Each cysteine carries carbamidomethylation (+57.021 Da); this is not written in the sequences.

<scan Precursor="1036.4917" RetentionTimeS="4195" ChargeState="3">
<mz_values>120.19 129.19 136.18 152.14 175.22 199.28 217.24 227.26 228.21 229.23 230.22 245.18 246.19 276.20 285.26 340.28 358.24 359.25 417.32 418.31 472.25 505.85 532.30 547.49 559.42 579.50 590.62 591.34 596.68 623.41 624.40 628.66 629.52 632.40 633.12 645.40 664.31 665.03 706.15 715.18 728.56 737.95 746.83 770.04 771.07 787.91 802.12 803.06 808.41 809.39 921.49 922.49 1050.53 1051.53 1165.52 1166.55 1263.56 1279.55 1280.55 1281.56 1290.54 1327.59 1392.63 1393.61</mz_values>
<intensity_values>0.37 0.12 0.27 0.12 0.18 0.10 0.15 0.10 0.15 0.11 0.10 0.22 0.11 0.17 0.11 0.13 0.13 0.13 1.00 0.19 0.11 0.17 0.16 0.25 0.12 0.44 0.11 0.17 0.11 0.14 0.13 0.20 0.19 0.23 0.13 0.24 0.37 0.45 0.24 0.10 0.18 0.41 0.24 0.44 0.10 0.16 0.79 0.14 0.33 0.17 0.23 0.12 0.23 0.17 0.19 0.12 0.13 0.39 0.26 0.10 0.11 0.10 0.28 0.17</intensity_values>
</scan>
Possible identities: {"FPLHEM[Oxidation]RDDVAFQIINDELYLDGNAR": "probable"}
Mass error: -9.2 ppm; Measured neutral mass: 3106.453 Da
Fragment assignments: y4 = 417.32, b13++ = 802.12, b9++ = 579.50, b12++ = 737.95, y11 = 1279.55, b11++ = 664.31, immonium F = 120.19, y7 = 808.41, y12 = 1392.63, immonium Y = 136.18, y11 isotope = 1280.55, y6 = 645.40, y8 = 921.49, y9 = 1050.53, b2 = 245.18, y10 = 1165.52, y4 isotope = 418.31, y1 = 175.22, y9 isotope = 1051.53, y7 isotope = 809.39, y12 isotope = 1393.61, y5 = 532.30, a2 = 217.24, b3 = 358.24, b3-H2O = 340.28, y10 isotope = 1166.55, y8 isotope = 922.49, y2 = 246.19, b11 = 1327.59

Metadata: Taxon: Escherichia coli. Sample details: material: cell pellet; medium: Mueller-Hinton II broth; time: overnight culture. Proteolysis was carried out with trypsin. Tandem mass spectra were obtained on Orbitrap Fusion Lumos by means of HCD fragmentation. Fragment m/z values are accurate only to about 0.5.